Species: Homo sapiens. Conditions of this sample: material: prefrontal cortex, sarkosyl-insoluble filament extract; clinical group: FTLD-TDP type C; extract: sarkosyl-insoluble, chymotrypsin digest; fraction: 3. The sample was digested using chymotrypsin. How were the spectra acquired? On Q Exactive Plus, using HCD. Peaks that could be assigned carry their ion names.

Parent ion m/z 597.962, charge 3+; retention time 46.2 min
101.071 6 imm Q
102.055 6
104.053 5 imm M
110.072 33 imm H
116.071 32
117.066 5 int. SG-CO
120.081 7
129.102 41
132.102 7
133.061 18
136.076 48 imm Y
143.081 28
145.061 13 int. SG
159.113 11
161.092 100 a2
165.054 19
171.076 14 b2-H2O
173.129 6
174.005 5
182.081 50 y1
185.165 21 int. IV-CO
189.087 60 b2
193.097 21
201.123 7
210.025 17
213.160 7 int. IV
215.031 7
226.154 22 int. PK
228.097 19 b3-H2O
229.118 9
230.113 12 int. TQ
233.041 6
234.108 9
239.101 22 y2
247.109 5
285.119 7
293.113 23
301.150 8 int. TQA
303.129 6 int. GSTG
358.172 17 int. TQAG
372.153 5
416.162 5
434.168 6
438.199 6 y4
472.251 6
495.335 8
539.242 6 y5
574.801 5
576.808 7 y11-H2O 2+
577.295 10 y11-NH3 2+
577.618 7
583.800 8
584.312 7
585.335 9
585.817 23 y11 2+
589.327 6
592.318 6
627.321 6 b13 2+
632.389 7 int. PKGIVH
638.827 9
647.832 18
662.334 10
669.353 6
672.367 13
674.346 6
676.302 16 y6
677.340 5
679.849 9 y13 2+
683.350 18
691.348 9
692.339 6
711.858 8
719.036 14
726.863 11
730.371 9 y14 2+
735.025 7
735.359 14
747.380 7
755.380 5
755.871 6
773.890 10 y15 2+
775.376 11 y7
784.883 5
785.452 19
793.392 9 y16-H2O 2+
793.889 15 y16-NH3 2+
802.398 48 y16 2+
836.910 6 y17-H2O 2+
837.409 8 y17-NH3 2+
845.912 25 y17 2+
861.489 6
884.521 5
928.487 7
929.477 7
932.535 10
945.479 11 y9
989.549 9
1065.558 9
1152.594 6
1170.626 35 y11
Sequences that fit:
1) TSGSTGMPKGIVHTQAGY (prob. 0.99)
Mods: none
Protein: Acetyl-coenzyme A synthetase 2-like, mitochondrial (ACSS1, Q9NUB1)
Species: Homo sapiens
Neutral mass: 1790.864 Da
Residues the ladder does not order: G6-M7, P8-K9, G10-I11, Q15-A16